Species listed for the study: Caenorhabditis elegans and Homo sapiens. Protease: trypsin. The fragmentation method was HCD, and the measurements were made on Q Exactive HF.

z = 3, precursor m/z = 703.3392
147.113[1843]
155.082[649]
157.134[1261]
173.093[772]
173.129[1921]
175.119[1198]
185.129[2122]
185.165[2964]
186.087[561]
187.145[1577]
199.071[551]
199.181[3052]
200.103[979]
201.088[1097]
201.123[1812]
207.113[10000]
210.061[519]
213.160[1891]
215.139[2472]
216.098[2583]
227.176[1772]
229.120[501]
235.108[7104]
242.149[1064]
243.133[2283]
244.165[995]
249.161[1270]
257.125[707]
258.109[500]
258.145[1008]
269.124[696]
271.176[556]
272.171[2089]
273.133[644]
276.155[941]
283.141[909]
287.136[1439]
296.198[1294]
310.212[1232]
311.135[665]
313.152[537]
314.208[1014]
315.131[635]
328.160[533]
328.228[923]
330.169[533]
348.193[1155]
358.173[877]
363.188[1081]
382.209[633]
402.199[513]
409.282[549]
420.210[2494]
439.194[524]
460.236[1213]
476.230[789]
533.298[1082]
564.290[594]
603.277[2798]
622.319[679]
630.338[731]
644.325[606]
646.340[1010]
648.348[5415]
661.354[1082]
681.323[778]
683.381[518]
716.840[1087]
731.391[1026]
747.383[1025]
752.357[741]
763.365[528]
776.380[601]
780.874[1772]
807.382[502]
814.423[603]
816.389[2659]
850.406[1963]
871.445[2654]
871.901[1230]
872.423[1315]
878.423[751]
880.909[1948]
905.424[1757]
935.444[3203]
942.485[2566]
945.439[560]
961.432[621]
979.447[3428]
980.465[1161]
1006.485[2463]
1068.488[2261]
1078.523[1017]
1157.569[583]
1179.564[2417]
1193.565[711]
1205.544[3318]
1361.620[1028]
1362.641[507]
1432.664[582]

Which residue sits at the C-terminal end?
K, that is, lysine.

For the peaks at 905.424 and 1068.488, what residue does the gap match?
The spacing of 163.064 matches tyrosine (Y), whose residue mass is 163.063.

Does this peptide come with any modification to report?
Negative.

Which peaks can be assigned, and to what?
147.113,y1 +K
276.155,y2 +E
363.188,y3 +S
420.210,y4 +G
533.298,y5 +L
661.354,y6 +Q
776.380,y7 +D
905.424,y8 +E
1068.488,y9 +Y
1205.544,y10 +H
603.277,y10^2
681.323,y12^2 +GV
1432.664,y13 +A
716.840,y13^2
752.357,y14^2 +A
780.874,y15^2 +G
816.389,y16^2 +A
880.909,y17^2 +E
235.108,b2 +AY
348.193,b3 +I
258.145,y2-18
173.093,y3-18^2
402.199,y4-18
644.325,y6-17
807.382,y16-18^2
871.901,y17-18^2
207.113,a2
200.103,AGA internal
257.125,GAAG internal
258.109,EAG internal

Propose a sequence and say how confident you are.
AYIEAGAAGVHYEDQLGSEK, firm, 99%
Probably co-isolated: LASQAGM(ox)TGIGMPR (2+), giving y1 175.119, b2 185.129, y2 272.171, y4 460.236, y6 630.338, y7 731.391, y8 878.423, y9 935.444, y10 1006.485